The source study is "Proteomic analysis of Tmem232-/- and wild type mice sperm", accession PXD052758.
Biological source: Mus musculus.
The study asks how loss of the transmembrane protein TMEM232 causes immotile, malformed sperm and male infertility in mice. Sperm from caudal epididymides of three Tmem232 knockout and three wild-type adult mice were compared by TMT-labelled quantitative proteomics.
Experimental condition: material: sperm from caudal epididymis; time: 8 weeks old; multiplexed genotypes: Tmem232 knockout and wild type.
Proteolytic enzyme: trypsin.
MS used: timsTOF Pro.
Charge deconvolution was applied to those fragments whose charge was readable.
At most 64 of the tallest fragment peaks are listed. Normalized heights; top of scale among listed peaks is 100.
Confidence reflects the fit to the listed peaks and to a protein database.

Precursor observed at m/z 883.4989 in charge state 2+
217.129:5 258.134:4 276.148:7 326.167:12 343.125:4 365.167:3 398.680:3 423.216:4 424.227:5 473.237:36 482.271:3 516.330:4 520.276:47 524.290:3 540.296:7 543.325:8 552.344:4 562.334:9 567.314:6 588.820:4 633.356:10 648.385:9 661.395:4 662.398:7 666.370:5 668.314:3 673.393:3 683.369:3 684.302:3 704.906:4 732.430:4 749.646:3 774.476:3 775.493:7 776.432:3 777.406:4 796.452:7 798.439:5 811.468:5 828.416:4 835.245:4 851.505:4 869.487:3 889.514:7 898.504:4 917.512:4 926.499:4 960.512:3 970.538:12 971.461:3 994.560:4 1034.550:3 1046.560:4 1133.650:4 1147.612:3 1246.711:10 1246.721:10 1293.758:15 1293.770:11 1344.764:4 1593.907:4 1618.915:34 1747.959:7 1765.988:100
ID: FPLDPLITHVLPFEK (prob. 99%)
Modified residues: none
Chemical formula: C87H132N18O21
Calculated mass: 1764.9814 Da
Bond coverage: 10 of 14
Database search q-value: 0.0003
Source protein: Alcohol dehydrogenase 1 (Adh1, P00329)
Species: Mus musculus
Peaks accounted for:
a2: 217.13
y3: 423.22
b4: 473.24
y4: 520.28
int(PLITH): 562.33
b10²⁺: 567.31
y5: 633.36
b6: 683.37
y12²⁺: 704.91
y6: 732.43
b7: 796.45
y7: 869.49
y8: 970.54
b9: 1034.55
b10: 1133.65
b11: 1246.72
y11: 1293.76
y14: 1618.92
precursor: 1765.99